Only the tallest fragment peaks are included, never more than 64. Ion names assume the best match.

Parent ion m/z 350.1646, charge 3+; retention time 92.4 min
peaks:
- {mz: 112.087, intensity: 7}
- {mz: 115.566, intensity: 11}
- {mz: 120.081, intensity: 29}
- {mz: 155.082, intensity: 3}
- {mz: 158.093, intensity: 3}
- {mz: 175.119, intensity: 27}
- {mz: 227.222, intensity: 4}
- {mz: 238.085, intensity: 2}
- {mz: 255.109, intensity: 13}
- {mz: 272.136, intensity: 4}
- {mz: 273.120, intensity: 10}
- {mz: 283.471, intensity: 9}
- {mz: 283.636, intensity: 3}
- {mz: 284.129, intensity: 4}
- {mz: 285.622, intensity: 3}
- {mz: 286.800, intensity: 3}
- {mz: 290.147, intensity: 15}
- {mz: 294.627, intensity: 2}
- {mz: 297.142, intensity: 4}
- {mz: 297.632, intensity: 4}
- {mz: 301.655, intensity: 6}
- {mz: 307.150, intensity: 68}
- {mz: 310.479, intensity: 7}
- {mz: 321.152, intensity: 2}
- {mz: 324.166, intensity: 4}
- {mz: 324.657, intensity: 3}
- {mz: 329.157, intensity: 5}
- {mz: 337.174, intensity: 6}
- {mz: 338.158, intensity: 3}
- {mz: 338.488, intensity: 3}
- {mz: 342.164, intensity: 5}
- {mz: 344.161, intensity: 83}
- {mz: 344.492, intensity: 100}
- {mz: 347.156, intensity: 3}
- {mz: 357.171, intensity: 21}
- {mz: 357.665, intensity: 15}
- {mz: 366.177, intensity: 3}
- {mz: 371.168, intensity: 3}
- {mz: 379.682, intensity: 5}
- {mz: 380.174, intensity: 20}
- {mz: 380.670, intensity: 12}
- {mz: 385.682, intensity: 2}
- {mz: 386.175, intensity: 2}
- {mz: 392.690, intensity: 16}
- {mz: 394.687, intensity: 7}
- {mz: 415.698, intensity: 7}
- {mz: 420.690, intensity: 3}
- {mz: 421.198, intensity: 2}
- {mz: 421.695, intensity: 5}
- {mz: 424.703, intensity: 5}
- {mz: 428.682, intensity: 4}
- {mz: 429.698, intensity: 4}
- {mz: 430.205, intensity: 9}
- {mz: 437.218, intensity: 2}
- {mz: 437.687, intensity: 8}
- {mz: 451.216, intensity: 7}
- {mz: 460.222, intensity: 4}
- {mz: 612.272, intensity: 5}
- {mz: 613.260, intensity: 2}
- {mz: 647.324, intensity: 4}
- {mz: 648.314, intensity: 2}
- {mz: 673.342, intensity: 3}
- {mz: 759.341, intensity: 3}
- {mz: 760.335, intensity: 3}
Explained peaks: none made
Assignment: unknown

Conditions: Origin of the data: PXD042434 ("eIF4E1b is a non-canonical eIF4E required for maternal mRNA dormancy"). Species sampled: Danio rerio. Peptides were produced with trypsin as the protease. Which fragmentation method? HCD.